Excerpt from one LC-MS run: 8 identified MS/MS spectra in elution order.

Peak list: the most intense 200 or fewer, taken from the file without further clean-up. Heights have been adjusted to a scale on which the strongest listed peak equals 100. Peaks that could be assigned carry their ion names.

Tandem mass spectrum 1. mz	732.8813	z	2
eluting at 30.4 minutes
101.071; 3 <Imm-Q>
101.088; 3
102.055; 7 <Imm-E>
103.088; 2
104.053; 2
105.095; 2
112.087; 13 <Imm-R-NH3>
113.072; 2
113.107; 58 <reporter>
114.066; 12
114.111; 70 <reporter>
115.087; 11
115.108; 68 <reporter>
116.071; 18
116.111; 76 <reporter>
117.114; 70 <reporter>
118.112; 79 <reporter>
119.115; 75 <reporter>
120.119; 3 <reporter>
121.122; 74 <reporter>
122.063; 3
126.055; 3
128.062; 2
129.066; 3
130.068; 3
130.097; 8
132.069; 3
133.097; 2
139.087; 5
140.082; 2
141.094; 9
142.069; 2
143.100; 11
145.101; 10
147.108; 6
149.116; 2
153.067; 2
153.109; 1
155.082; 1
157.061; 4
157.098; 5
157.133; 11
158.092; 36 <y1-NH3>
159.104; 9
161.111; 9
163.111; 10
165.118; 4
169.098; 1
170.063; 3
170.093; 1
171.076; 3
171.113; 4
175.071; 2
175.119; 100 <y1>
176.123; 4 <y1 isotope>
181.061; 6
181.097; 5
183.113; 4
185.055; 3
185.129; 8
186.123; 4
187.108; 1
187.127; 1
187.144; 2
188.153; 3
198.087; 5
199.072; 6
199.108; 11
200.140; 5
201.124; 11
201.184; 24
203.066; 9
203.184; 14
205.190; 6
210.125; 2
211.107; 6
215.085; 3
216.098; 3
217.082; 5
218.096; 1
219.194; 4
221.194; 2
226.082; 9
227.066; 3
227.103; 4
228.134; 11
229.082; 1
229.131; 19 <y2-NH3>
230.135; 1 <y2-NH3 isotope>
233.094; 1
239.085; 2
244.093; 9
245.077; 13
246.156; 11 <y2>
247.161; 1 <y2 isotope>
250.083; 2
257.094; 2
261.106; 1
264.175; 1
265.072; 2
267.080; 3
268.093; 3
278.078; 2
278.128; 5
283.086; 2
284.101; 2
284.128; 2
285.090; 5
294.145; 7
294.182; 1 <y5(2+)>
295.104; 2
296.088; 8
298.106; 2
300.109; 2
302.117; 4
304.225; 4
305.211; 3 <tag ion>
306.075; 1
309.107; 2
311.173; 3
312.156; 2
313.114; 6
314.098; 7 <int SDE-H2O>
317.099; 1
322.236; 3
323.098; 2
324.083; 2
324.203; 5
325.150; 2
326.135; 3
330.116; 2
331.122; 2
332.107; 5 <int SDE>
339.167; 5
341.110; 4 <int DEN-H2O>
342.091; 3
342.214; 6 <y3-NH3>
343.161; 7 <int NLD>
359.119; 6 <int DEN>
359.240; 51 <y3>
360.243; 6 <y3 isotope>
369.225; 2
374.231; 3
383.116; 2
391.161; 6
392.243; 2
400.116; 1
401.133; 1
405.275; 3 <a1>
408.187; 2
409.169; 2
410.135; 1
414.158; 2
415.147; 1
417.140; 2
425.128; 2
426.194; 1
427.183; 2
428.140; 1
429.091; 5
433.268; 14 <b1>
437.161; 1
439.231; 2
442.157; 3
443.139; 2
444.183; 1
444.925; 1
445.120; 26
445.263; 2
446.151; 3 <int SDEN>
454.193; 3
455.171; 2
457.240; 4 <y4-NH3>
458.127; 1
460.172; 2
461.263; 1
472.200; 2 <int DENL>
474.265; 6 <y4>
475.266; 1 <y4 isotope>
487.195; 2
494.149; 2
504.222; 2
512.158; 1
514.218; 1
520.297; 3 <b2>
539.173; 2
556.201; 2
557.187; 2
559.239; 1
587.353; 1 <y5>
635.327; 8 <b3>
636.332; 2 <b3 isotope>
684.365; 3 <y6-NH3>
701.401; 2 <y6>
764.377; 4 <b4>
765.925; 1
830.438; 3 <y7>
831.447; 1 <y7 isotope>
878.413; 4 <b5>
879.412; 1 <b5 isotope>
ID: (itraq8)-QSDENLDLAR
Probability: 0.99
Monoisotopic mass: 1463.7523 Da | Matched intensity: 60% | Cleavages seen: 9 of 9 | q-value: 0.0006 | From protein: Lon protease homolog, mitochondrial (Lonp1, Q924S5) | Location: 463-472

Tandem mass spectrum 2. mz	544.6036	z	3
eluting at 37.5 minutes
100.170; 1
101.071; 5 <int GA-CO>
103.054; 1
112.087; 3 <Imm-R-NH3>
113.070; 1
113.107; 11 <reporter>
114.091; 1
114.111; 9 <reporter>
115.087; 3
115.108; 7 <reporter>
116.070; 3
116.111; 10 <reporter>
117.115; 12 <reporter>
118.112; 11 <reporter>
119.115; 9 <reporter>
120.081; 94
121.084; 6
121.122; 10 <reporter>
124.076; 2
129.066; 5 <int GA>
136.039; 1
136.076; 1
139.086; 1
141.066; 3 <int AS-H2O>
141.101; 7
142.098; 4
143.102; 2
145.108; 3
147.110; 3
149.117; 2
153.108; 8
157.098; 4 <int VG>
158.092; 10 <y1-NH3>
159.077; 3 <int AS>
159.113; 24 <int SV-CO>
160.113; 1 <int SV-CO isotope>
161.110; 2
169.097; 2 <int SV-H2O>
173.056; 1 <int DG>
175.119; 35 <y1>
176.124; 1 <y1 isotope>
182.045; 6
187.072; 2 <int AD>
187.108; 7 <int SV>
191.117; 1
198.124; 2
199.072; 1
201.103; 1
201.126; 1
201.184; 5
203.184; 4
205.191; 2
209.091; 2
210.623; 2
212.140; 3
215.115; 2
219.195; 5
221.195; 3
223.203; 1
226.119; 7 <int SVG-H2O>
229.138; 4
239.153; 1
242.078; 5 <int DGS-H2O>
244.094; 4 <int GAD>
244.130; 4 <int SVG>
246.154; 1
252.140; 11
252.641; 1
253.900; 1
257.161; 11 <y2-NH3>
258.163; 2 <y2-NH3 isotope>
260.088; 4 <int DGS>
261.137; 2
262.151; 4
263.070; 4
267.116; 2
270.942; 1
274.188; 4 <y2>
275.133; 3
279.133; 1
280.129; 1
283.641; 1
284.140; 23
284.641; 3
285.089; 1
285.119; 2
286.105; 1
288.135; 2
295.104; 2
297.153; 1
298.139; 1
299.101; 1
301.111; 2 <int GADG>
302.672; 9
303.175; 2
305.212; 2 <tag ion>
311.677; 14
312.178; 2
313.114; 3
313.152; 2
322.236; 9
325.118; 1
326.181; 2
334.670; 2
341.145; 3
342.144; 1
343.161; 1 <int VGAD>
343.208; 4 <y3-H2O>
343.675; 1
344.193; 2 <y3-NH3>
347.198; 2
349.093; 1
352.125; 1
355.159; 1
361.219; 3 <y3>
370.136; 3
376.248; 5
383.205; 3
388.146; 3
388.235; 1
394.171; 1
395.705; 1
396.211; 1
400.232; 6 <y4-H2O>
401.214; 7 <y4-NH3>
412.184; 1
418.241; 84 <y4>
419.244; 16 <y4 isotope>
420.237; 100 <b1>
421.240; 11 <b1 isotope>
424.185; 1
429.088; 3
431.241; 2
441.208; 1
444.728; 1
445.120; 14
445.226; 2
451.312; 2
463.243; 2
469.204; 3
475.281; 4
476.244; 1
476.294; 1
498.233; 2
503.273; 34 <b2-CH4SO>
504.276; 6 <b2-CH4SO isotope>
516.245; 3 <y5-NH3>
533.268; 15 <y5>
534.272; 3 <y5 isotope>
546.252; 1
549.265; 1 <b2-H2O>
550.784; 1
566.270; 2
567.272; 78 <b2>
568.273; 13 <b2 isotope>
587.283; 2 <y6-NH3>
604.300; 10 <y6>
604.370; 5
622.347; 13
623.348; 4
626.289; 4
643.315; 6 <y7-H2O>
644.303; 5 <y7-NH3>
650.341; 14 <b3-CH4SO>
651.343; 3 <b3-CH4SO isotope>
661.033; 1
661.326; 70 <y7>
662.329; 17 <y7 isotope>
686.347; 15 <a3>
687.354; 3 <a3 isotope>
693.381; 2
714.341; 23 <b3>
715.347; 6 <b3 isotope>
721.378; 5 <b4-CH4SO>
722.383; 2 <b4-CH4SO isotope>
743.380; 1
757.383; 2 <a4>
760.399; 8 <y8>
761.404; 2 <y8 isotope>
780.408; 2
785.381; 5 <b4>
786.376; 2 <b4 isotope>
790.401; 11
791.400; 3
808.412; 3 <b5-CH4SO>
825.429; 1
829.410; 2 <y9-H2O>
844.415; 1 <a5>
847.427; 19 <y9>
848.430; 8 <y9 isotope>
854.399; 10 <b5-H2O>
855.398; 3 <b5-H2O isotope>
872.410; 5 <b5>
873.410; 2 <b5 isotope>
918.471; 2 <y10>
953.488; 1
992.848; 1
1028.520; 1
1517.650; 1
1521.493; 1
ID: (itraq8)-DM(ox)FASVGADGSVR
Probability: 0.99
Monoisotopic mass: 1630.7928 Da | Matched intensity: 66% | Cleavages seen: 12 of 12 | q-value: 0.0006 | From protein: DDB1- and CUL4-associated factor 7 (Dcaf7, A6HJZ8) | Location: 190-202

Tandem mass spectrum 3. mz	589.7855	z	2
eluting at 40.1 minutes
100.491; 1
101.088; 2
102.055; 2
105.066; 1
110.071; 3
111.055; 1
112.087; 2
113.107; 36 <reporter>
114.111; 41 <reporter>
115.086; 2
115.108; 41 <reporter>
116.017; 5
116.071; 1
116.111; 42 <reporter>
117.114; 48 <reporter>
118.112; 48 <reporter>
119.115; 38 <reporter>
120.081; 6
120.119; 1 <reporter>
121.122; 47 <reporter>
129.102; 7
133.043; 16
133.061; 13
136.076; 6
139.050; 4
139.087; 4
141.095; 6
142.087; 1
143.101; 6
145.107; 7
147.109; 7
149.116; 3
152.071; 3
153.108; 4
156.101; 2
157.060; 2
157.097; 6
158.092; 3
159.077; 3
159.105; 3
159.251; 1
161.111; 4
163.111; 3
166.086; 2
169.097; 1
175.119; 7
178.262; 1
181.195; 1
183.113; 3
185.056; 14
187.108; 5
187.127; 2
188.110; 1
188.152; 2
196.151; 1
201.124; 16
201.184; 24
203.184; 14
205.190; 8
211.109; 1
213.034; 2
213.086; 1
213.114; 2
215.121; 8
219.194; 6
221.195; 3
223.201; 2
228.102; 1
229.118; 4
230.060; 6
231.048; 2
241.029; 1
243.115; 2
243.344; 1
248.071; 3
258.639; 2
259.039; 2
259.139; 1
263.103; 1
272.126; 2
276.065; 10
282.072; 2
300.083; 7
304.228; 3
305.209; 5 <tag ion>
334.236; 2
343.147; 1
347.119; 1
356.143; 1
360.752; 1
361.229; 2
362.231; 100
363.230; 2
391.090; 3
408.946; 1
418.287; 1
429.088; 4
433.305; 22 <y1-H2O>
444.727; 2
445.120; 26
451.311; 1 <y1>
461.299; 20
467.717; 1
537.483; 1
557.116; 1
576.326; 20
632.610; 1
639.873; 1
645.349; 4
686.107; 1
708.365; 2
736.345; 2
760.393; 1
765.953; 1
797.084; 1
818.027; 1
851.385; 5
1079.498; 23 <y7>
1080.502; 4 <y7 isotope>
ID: (ac)-GDM(ox)GDPPK(itraq8)
Probability: 0.90
Monoisotopic mass: 1177.5592 Da | Matched intensity: 43% | Cleavages seen: 2 of 7 | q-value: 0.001 | From protein: Insulin gene enhancer protein ISL-1 (Isl1, P61374) | Location: 2-9

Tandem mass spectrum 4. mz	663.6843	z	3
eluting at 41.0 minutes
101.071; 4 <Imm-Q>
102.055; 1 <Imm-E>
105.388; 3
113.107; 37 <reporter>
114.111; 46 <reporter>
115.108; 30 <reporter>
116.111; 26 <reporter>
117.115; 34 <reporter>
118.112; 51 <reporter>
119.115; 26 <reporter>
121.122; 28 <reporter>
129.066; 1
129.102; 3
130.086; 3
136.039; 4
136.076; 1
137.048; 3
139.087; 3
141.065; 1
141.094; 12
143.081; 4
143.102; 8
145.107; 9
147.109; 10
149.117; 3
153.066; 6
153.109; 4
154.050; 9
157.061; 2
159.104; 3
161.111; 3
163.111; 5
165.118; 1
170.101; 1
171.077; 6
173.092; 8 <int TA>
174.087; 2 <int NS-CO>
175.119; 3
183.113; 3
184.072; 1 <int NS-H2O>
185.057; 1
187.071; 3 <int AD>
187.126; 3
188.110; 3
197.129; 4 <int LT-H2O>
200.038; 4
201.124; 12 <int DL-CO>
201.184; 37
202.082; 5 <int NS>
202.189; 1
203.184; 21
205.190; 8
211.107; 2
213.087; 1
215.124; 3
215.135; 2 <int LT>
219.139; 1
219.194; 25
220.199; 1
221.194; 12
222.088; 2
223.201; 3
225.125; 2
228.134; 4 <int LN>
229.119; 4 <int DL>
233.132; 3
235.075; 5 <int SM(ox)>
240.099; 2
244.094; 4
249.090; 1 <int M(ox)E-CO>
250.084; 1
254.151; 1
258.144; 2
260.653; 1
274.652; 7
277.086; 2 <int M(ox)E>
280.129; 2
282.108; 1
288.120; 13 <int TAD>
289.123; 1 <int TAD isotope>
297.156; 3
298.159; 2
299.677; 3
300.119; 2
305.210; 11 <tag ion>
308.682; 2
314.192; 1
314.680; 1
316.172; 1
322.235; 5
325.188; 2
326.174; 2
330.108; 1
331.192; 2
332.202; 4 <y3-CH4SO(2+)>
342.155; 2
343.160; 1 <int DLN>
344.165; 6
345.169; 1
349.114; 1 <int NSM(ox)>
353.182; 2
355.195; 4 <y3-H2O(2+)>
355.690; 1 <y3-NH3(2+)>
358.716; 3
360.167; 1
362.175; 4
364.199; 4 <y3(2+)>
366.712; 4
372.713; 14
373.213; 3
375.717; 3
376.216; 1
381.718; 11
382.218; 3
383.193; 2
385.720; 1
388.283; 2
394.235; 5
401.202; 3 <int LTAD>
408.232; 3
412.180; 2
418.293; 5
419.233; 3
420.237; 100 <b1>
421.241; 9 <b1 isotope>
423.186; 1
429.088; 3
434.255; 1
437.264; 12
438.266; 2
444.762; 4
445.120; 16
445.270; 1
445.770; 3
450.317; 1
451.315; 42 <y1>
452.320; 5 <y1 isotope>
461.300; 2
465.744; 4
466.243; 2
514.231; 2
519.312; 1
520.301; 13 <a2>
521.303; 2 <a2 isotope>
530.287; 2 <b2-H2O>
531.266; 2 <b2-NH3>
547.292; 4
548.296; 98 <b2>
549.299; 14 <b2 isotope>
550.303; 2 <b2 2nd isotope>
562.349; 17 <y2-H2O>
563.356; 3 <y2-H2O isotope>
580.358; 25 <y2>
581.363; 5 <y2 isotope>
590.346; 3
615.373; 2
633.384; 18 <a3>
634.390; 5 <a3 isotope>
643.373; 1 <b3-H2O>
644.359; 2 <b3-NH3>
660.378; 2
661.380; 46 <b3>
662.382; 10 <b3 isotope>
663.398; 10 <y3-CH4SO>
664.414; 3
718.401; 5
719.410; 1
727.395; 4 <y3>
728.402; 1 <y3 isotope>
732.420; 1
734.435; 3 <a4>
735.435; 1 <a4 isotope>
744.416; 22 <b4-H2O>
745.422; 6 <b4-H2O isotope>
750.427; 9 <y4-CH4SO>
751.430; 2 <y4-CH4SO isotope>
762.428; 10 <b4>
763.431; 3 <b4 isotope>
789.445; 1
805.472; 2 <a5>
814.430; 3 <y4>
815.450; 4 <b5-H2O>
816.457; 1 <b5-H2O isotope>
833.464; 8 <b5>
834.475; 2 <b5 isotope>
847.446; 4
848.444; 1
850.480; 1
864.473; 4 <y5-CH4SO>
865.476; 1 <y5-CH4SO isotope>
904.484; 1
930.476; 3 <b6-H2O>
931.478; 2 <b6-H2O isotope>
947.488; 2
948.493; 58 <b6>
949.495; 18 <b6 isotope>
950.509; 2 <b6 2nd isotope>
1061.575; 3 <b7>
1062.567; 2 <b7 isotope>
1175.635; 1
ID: (itraq8)-DQLTADLNSM(ox)EK(itraq8)
Probability: 0.99
Monoisotopic mass: 1988.0346 Da | Matched intensity: 68% | Cleavages seen: 11 of 11 | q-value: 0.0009 | From protein: Transforming, acidic coiled-coil containing protein 3 (Tacc3, A0A8I5Y652) | Location: 568-579

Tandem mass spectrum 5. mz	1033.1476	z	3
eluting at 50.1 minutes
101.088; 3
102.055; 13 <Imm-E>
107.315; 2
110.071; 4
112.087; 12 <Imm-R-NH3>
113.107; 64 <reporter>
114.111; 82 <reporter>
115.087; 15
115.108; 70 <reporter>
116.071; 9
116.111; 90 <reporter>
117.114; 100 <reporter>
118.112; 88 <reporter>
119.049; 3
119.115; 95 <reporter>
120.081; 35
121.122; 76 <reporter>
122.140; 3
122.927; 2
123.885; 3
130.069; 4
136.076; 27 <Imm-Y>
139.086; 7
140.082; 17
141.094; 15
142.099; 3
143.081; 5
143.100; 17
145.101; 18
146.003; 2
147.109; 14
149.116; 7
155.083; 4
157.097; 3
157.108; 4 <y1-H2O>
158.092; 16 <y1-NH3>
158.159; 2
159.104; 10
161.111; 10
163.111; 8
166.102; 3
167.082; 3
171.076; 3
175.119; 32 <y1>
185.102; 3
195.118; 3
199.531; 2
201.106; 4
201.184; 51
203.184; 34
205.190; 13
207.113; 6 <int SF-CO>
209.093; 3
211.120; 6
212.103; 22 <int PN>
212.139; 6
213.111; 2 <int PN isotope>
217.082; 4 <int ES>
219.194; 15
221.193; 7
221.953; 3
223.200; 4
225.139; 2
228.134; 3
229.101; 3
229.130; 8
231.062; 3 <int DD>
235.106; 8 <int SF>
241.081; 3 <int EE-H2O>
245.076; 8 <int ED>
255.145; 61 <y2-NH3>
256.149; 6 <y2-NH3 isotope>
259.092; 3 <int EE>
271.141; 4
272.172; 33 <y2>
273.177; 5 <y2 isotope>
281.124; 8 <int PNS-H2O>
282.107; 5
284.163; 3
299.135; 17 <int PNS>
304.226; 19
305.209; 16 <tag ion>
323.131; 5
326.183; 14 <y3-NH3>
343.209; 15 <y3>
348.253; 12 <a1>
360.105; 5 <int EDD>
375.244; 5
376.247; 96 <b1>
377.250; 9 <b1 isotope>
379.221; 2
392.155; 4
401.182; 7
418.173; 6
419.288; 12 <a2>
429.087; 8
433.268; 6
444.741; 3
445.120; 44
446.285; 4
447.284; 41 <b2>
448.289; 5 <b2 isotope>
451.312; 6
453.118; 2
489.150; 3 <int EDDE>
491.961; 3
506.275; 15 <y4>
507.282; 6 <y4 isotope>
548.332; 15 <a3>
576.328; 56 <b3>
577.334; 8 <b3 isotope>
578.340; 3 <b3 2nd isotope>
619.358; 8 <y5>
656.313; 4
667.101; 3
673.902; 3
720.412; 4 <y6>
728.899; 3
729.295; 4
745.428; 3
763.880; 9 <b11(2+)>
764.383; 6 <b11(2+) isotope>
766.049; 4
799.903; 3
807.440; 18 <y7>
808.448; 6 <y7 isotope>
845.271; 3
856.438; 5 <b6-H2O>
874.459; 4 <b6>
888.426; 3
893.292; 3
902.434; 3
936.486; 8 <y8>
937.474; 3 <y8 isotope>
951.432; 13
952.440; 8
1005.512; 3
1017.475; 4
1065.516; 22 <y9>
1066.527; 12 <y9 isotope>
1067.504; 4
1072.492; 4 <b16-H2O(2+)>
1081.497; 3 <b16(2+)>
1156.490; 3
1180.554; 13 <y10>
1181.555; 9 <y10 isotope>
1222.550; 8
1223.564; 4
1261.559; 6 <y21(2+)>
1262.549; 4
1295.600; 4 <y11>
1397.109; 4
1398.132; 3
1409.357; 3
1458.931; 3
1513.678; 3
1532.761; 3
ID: (itraq8)-AAEPNSFARYDFEDDEESTIYAPR
Probability: 0.99
Monoisotopic mass: 3096.4255 Da | Matched intensity: 69% | Cleavages seen: 16 of 23 | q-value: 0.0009

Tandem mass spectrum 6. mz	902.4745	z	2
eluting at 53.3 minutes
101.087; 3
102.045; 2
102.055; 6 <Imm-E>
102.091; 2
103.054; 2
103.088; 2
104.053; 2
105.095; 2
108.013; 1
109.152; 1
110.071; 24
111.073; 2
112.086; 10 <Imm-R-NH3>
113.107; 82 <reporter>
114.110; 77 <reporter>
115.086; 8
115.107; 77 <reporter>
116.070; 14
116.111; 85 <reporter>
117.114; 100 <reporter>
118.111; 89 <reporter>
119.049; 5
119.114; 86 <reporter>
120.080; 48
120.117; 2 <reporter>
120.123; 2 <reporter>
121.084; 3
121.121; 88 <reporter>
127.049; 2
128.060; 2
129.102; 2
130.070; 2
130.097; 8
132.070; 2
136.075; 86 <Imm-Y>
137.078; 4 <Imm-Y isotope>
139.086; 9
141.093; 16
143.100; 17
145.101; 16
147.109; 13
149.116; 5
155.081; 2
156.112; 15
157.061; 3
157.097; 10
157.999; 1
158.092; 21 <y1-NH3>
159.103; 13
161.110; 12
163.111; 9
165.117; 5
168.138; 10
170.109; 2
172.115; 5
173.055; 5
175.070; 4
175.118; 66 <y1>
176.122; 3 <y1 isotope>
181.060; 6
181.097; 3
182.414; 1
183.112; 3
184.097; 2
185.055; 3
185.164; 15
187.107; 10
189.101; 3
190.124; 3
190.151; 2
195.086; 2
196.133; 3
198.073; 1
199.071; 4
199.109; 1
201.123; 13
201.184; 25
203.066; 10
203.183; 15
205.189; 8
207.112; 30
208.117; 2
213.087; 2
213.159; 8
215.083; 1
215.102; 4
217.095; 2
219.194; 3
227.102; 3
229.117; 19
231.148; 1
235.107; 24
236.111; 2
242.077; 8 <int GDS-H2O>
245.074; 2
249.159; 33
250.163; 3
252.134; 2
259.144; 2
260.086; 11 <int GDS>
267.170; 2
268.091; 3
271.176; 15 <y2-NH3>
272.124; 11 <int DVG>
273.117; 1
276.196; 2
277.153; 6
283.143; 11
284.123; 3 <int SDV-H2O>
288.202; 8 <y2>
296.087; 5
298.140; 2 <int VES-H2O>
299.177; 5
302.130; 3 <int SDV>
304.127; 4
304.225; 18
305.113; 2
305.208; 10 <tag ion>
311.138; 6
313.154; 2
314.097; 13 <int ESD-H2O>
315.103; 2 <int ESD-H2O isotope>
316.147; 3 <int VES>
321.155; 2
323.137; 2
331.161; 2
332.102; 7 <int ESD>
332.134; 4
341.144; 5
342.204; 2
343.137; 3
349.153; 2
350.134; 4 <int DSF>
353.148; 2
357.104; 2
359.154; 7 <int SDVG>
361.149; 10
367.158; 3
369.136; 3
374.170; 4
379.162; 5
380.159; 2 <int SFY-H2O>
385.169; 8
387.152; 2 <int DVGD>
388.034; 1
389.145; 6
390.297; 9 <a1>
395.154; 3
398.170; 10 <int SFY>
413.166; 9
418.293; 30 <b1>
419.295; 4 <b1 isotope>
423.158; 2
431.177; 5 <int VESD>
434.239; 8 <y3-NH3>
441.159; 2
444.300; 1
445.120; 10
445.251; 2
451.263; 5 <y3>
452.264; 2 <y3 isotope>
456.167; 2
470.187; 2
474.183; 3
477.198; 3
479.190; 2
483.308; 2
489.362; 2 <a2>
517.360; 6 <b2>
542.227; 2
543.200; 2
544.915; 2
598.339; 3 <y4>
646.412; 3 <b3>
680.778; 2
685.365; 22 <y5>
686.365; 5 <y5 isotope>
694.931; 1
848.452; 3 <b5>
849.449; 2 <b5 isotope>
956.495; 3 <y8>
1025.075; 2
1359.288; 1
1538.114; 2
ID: (itraq8)-IVESDVGDSFYIR
Probability: 0.99
Monoisotopic mass: 1802.9357 Da | Matched intensity: 59% | Cleavages seen: 9 of 12 | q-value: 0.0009 | From protein: Tight junction protein ZO-1 (Tjp1, A0A0G2K2P5) | Location: 510-522

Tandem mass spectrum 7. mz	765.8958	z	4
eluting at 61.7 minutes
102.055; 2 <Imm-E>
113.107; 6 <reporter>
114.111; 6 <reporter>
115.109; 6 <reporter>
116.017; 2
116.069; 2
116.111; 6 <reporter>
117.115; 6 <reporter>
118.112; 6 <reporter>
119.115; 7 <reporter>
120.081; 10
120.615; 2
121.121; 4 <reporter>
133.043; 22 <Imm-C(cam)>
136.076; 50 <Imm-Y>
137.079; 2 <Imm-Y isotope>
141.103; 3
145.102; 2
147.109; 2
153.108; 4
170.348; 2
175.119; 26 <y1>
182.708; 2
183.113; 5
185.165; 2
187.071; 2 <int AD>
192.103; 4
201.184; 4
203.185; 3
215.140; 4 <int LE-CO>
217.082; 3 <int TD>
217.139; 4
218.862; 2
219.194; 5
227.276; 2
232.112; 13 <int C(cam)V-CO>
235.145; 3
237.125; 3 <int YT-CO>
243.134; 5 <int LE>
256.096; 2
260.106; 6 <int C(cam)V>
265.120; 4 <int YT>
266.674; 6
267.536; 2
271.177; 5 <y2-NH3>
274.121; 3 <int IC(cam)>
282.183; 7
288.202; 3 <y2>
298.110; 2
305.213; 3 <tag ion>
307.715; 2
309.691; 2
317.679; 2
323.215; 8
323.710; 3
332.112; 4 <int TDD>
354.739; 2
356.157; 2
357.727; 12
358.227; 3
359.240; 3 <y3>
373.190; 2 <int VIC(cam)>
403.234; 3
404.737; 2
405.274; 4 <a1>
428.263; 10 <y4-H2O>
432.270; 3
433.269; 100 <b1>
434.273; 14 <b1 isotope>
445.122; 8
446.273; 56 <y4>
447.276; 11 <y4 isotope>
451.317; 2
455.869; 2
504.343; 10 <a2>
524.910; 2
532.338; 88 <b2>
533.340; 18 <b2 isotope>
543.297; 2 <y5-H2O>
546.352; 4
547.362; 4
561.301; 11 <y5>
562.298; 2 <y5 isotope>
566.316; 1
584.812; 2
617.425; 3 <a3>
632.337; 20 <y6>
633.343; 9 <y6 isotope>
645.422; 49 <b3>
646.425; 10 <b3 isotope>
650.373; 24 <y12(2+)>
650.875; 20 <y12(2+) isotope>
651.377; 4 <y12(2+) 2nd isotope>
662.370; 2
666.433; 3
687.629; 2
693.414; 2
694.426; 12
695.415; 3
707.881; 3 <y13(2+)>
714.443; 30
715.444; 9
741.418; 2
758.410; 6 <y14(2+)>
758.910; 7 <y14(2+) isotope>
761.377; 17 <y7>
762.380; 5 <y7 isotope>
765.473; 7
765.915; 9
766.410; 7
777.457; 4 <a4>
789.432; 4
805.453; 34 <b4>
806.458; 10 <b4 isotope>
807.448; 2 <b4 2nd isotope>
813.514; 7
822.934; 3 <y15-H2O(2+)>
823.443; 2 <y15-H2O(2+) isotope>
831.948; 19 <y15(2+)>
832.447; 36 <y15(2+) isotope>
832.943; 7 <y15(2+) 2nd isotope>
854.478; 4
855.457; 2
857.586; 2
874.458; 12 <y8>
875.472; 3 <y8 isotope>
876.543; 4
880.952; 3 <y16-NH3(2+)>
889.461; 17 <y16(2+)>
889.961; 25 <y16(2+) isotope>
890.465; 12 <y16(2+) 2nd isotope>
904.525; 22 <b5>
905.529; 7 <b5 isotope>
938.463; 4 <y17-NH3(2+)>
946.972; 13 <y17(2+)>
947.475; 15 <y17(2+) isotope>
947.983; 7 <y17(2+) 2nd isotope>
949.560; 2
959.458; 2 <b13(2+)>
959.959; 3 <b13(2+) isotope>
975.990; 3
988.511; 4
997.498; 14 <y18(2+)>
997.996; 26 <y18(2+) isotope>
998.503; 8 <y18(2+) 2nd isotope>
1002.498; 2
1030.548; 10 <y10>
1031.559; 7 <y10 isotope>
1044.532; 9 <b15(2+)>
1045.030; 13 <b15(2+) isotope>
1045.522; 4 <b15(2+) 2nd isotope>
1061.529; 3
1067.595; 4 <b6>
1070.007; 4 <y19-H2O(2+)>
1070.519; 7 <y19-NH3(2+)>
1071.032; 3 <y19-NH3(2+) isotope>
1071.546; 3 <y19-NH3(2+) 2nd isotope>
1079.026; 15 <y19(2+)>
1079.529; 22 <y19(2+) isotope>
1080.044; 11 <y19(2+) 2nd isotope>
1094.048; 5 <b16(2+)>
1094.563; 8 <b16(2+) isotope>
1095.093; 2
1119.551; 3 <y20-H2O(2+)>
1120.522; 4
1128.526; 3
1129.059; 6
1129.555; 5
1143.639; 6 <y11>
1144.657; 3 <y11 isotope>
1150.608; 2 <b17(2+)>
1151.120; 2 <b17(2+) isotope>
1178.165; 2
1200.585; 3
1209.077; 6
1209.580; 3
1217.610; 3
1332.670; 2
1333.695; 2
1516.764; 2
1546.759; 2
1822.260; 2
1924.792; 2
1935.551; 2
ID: (itraq8)-QVIC(cam)VYTDDFTDRLGVLEADSAIR
Probability: 0.99
Monoisotopic mass: 3059.5541 Da | Matched intensity: 78% | Cleavages seen: 23 of 23 | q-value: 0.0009 | From protein: UPF0696 protein C11orf68 homolog (Bles03, Q566Q8) | Location: 211-234

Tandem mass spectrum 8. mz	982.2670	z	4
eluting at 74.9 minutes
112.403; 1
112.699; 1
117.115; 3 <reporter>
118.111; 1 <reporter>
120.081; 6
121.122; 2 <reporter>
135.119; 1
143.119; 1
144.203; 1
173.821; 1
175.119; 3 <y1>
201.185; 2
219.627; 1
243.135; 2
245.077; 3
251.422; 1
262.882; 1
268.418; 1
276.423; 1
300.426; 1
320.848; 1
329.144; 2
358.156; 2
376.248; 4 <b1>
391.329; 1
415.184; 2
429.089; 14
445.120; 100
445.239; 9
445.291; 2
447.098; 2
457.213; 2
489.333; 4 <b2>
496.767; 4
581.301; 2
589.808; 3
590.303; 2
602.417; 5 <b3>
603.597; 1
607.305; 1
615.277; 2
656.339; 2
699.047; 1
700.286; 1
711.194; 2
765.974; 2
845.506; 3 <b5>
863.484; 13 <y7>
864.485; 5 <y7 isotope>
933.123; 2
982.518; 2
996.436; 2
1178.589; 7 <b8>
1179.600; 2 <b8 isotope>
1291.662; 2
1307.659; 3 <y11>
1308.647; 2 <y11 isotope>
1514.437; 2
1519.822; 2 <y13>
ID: (itraq8)-ALLENM(ox)EGLFLAVDEIVDGGVILESDPQQVVHR
Probability: 0.90
Monoisotopic mass: 3925.0450 Da | Matched intensity: 23% | Cleavages seen: 9 of 32 | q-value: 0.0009 | From protein: Coatomer subunit zeta (Copz1, A0A8I6GK73) | Location: 108-140

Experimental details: Material from Rattus rattus was analysed. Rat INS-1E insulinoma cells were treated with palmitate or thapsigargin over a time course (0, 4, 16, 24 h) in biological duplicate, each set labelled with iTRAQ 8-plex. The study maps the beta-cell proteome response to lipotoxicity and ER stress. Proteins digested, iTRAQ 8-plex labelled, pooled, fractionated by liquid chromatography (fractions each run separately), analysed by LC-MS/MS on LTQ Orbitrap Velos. Sample details: material: INS-1E insulinoma cells; strain: INS-1E. For digestion, trypsin was used. Spectra were acquired by HCD fragmentation; the instrument was LTQ Orbitrap Velos.